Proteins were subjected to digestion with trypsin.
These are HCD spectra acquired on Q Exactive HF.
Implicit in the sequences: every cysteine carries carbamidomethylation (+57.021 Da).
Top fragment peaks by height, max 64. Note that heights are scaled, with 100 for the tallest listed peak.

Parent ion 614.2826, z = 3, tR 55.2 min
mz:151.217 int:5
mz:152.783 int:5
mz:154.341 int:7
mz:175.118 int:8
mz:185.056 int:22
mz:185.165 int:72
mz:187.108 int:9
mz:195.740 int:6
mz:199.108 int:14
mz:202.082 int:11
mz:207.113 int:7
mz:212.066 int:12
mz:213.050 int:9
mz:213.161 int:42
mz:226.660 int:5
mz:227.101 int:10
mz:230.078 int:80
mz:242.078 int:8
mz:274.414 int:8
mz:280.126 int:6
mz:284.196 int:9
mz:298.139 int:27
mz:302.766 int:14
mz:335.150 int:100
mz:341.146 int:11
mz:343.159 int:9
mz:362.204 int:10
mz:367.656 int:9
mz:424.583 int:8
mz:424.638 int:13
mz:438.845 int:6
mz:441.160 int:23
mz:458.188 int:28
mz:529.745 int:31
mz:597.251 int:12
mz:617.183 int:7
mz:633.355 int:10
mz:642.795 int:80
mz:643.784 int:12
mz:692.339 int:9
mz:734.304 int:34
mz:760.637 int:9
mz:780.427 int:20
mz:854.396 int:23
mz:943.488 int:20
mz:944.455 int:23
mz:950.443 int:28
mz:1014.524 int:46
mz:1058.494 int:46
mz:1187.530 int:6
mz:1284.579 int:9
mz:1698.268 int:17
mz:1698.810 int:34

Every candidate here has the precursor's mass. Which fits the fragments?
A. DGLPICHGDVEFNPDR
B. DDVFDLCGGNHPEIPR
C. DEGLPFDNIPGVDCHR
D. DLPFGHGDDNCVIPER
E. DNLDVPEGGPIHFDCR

E fits best.

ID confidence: 99%
Ions assigned:
175.118  y1
335.150  y2
597.251  y4
734.304  y5
367.656  y5^2
944.455  y7
1058.494  y9
529.745  y9^2
1187.530  y10
1284.579  y11
642.795  y11^2
692.339  y12^2
230.078  b2
343.159  b3
458.188  b4
854.396  y15-H2O^2
212.066  b2-H2O
213.050  b2-NH3
441.160  b4-NH3
202.082  a2
199.108  internal-PE-CO
227.101  internal-PE
341.146  internal-PEGG
Likely co-fragmented peptide: VIAYFATVGASK (2+, m/z 613.84): b2 213.161, b3 284.196, y4 362.204, y7 633.355, y8 780.427, y9 943.488, y10 1014.524